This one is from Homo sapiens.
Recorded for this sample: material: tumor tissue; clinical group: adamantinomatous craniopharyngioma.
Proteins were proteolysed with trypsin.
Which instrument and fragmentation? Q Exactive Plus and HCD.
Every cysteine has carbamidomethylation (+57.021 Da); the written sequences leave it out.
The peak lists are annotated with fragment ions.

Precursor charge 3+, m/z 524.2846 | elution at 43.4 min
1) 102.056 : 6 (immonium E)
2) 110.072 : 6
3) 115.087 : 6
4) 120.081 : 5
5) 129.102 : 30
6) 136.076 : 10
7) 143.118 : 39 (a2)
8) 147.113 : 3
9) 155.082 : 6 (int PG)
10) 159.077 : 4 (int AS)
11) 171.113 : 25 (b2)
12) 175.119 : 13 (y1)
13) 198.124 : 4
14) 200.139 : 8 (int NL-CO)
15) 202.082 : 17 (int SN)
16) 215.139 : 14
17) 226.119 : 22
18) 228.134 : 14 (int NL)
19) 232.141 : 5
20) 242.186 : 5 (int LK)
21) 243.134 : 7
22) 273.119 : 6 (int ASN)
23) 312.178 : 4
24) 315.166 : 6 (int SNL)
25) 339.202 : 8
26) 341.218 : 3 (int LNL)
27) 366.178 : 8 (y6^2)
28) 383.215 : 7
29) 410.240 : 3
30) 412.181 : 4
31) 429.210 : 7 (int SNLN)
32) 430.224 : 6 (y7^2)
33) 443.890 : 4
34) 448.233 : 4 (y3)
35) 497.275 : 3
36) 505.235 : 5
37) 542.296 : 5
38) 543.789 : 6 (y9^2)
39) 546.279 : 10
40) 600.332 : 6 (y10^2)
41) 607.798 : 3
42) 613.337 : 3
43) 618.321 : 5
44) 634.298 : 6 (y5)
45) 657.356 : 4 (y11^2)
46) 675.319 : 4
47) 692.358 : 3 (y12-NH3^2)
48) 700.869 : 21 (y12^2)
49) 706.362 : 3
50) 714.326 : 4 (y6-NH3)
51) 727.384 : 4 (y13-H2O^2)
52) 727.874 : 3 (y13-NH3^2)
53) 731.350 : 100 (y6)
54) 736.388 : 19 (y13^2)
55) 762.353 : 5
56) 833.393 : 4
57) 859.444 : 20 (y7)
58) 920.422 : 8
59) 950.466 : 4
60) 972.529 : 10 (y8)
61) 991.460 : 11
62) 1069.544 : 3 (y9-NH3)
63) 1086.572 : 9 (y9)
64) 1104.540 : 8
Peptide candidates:
  VASNLNLKPGECLR	confident, 99%
PTMs: only the fixed ones | Error: +1.4 ppm | Explained intensity: 64% | Backbone bonds with an ion: 11 of 13 | Protein: Galectin-1 (LGALS1, P09382) | Residues: 6-19 | Protein's organism: Homo sapiens | Measured neutral mass: 1569.832 Da | Termini: one end was not made by the enzyme | Order taken from the database: G10-E11, C12-L13